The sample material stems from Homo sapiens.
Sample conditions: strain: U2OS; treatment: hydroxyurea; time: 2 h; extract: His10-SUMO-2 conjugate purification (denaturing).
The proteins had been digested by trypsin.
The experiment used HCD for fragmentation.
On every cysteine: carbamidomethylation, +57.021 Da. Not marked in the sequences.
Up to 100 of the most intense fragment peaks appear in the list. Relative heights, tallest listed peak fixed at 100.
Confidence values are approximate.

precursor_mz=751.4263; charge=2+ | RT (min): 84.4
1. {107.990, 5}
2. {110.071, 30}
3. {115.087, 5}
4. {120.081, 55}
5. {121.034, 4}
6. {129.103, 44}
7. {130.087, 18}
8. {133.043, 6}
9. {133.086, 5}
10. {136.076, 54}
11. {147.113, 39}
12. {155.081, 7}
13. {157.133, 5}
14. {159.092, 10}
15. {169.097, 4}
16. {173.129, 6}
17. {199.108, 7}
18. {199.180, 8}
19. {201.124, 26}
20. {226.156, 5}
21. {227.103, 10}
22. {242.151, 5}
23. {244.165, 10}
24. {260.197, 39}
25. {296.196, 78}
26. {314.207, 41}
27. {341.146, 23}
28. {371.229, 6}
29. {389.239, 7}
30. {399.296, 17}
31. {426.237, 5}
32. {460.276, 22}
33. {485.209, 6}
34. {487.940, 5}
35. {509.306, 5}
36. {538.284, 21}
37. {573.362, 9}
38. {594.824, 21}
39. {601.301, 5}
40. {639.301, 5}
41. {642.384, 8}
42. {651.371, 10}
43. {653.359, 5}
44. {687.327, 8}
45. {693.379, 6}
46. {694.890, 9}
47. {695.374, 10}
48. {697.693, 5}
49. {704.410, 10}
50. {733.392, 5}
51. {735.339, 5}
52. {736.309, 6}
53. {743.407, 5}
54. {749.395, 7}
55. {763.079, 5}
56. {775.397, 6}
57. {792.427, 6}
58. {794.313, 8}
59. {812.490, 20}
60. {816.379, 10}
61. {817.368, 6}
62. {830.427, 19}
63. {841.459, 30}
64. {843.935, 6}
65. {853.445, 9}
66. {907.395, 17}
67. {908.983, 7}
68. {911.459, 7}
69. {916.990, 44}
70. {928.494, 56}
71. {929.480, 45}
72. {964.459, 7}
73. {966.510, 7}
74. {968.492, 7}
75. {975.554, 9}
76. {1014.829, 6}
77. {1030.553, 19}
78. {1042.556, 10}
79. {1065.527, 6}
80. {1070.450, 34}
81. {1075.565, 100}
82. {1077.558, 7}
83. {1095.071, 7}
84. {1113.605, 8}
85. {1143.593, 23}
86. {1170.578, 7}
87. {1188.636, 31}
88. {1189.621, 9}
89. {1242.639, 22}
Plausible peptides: {"LSLIFSHMLAELK": 0.65, "LSLIFSHMLAEIK": 0.30}
I/L variants: identical fragment masses.
Annotation for the leading candidate: {"y9": 1075.565, "b3-H2O": 296.196, "y8": 928.494, "immonium F": 120.081, "b8": 929.480, "y1-H2O": 129.103, "b3": 314.207, "y2": 260.197, "y1": 147.113, "y10": 1188.636, "y7": 841.459, "immonium H": 110.071, "b2": 201.124, "b11": 1242.639, "y4": 460.276, "y10 2+": 594.824, "y9 2+": 538.284, "y1-NH3": 130.087, "b9": 1042.556, "y11 2+": 651.371, "y6": 704.410, "y5": 573.362, "y12 2+": 694.890, "b10": 1113.605, "y8-NH3": 911.459, "y3": 389.239, "y3-H2O": 371.229, "a2": 173.129}